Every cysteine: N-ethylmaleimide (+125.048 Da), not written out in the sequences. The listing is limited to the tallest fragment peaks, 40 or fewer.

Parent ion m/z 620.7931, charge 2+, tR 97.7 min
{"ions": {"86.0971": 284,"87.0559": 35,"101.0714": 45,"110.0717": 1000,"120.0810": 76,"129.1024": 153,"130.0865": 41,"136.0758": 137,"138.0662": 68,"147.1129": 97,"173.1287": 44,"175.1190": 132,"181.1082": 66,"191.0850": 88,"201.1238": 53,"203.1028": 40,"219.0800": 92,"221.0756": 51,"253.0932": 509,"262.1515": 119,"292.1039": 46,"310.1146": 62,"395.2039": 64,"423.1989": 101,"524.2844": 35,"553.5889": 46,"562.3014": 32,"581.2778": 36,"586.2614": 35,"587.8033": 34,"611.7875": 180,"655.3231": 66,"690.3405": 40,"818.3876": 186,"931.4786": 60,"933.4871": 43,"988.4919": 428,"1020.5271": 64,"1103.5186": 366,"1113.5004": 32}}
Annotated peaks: y1 +R = 175.12 | y2 +S = 262.15 | y4 +YV = 524.28 | y5 +M = 655.32 | y6 +Y = 818.39 | y7 +L = 931.48 | y8 +G = 988.49 | y9 +D = 1103.52 | b2 +HD = 253.09 | b3 +G = 310.11 | b4 +L = 423.20 | b5 +Y = 586.26 | b3-H2O = 292.10 | a4 = 395.20 | prec-H2O(2+) = 611.79 | Imm-L/I = 86.10 | Imm-H = 110.07 | Imm-Y = 136.08
Assignment: HDGLYMYVSR
Conf.: almost certain
Mods: none
Chemical formula: C55H81N15O16S
Precursor error: +0.8 ppm
Bond coverage: 8 of 9
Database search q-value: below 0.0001
Protein match: Nuclear pore complex protein Nup154 (Nup154, Q9V463)
Position in protein: 657-666
Measured neutral mass: 1239.572 Da

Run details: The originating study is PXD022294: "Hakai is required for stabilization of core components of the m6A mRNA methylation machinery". The origin of the sample is Drosophila melanogaster. Sample details: strain: S2R+; material: cells; genotype: control knockdown (lacZ dsRNA). Proteins were proteolysed with trypsin. Run on Q Exactive Plus, fragmented with HCD.